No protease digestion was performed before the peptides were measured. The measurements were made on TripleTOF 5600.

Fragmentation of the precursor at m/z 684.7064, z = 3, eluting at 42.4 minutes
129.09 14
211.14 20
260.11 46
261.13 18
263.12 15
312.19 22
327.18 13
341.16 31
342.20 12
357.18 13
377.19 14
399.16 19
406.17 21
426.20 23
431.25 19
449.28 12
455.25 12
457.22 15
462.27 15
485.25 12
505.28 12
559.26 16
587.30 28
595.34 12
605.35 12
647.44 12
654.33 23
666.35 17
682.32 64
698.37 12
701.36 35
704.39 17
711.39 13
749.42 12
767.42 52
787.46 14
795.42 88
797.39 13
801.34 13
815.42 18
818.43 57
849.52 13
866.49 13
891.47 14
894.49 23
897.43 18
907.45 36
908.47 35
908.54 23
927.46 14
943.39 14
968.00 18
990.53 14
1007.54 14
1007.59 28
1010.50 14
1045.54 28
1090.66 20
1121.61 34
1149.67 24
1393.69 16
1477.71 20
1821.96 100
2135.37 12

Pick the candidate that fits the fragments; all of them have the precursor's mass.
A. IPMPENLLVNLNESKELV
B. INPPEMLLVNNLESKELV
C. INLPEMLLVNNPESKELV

The answer is A. How many b and y ions match? 12 for A, 10 for B and 5 for C.

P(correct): 0.99
Fragment matches: y6 at 704.39, y7 at 818.43, y9 at 1045.54, b2 at 211.14, b6 at 682.32, b7 at 795.42, b8 at 908.47, b9 at 1007.54, b10 at 1121.61, b13 at 1477.71, b16 at 1821.96, b17^2+ at 968.00, y3-H2O at 342.20, b8-NH3 at 891.47, b9-NH3 at 990.53, a6 at 654.33, int. ENL at 357.18